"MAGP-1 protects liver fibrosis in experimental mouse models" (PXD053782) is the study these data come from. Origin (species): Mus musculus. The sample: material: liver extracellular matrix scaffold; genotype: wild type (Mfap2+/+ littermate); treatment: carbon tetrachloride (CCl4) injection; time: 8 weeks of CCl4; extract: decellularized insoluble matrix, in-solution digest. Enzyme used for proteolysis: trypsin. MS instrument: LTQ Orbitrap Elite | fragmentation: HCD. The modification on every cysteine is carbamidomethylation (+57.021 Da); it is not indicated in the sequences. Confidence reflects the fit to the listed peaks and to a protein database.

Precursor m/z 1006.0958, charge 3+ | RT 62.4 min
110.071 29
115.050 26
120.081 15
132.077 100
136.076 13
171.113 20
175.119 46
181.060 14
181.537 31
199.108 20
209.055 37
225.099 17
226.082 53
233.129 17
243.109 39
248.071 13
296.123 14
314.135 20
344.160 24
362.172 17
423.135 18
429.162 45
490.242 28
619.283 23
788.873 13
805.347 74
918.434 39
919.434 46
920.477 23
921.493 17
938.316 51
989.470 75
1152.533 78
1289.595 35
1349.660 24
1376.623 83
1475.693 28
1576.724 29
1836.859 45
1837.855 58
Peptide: NQPTDDSCFDPYTVSHYAIGEEWER
Probability correct: 99%
Mods: only the fixed ones
Calculated mass: 3015.2617 Da
Intensity explained: 70%
Cleavages seen: 13 of 24
From protein: Fibronectin (Fn1, P11276)
Position in protein: 2289-2313
Cleavage: one end was not made by the enzyme
Stretches of unproven order: N1-Q2, P3-D10, P11-Y12, G20-E21, W23-E24
Explained peaks:
| m/z | ion |
|---|---|
| 110.071 | immonium H |
| 120.081 | immonium F |
| 136.076 | immonium Y |
| 171.113 | IG internal |
| 175.119 | y1 |
| 199.108 | PT internal |
| 225.099 | b2-H2O |
| 226.082 | b2-NH3 |
| 243.109 | b2 |
| 248.071 | SC internal |
| 296.123 | PTD-H2O internal |
| 314.135 | PTD internal |
| 344.160 | PYT-H2O internal |
| 362.172 | PYT internal |
| 423.135 | CFD internal |
| 429.162 | PTDD internal |
| 490.242 | y3 |
| 619.283 | y4 |
| 788.873 | y13++ |
| 805.347 | y6 |
| 918.434 | y7 |
| 989.470 | y8 |
| 1152.533 | y9 |
| 1289.595 | y10 |
| 1376.623 | y11 |
| 1475.693 | y12 |
| 1836.859 | y15 |
| 1837.855 | y15 13C |